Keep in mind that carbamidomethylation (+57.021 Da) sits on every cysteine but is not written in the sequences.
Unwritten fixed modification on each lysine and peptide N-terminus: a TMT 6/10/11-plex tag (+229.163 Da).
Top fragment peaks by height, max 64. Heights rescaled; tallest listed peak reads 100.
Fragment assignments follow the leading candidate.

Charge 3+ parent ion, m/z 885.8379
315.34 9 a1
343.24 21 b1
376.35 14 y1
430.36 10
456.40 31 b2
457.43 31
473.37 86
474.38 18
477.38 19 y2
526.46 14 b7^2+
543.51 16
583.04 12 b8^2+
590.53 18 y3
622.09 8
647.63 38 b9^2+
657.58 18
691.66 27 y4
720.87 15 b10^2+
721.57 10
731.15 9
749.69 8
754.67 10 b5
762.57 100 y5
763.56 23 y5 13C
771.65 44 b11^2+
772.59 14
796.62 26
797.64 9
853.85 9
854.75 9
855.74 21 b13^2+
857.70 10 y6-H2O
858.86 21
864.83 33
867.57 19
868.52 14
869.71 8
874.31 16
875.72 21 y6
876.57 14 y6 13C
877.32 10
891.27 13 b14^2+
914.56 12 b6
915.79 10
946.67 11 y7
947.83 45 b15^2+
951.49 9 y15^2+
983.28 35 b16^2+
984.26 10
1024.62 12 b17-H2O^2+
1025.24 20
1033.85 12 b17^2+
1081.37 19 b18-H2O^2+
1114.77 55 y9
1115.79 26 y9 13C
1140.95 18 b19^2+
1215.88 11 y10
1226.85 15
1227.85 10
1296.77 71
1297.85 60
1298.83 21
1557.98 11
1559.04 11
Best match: ILGLQCHLEM[Oxidation]TPAAIATLTK
Certainty: confident, 99%
Not ruled out: none
Mods: oxidation on M10; Formula: C112[13C]8H205N27[15N]2O33S2; Precursor mass error: +0.5 ppm; Explained intensity: 54%; Bond coverage: 16 of 19; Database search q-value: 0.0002; Order taken from the database: G3-Q5, P12-A13

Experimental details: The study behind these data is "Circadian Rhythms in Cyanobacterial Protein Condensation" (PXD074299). Organism of origin: Synechococcus elongatus PCC 7942 = FACHB-805. The sample: strain: PCC 7942; time: dusk; extract: insoluble pellet fraction. The protease here was trypsin. The mass spectrometer used was Orbitrap Fusion Lumos, with CID as the fragmentation method. Fragment tolerance: 0.5 m/z.